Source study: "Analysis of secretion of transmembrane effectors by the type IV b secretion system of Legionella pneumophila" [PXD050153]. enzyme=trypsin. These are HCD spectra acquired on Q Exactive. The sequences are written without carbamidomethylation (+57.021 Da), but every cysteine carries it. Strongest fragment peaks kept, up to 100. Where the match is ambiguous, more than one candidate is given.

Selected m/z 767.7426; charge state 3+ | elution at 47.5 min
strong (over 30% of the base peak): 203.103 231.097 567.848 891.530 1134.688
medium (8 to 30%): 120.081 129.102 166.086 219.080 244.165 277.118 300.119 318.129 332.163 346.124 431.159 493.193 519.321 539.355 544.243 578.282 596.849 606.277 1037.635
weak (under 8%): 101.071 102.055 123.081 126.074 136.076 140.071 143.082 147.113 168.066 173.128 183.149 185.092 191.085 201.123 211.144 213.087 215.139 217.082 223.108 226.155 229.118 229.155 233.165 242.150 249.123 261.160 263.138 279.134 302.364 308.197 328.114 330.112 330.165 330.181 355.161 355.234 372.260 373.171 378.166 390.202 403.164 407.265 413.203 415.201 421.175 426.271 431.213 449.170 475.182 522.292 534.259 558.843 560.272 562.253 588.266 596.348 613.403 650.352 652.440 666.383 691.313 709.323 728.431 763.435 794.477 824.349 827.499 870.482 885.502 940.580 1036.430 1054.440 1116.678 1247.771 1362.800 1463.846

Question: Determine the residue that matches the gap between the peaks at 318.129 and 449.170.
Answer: The residue matching the gap of 131.041 is methionine (M), residue mass 131.040.

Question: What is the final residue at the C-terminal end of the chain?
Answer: That is lysine (K).

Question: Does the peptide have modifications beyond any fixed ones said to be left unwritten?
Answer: No, there is none to report.

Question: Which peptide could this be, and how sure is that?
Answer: TESMLFETDIPPLVDQLKPK
Estimated probability: 0.99

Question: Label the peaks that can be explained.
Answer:
101.07: immonium Q
102.06: immonium E
120.08: immonium F
129.10: y1-H2O
147.11: y1
183.15: IP-CO internal
191.09: SM-CO internal
201.12: DI-CO internal
203.10: a2
211.14: IP internal
213.09: b2-H2O
217.08: ES internal
219.08: SM internal
226.16: y2-H2O
229.12: DI internal
231.10: b2
233.17: LF-CO internal
242.15: QL internal
244.17: y2
249.12: FE-CO internal
261.16: LF internal
277.12: FE internal
300.12: b3-H2O
308.20: IPP internal
318.13: b3
328.11: ETD-H2O internal
330.17: TDI internal
332.16: SML internal
346.12: ETD internal
355.23: y3-NH3
372.26: y3
378.17: FET internal
390.20: LFE internal
407.27: PPLV internal
421.18: a4
431.16: b4-H2O
449.17: b4
493.19: FETD internal
519.32: y9++
522.29: PPLVD internal
534.26: a5
544.24: b5-H2O
558.84: y10-H2O++
562.25: b5
567.85: y10++
613.40: y5
650.35: PPLVDQ internal
666.38: PLVDQL internal
691.31: b6-H2O
709.32: b6
728.43: y6
827.50: y7
870.48: y15++
940.58: y8
1036.43: b9-H2O
1037.64: y9
1054.44: b9
1116.68: y10-H2O
1134.69: y10
1247.77: y11
1362.80: y12
1463.85: y13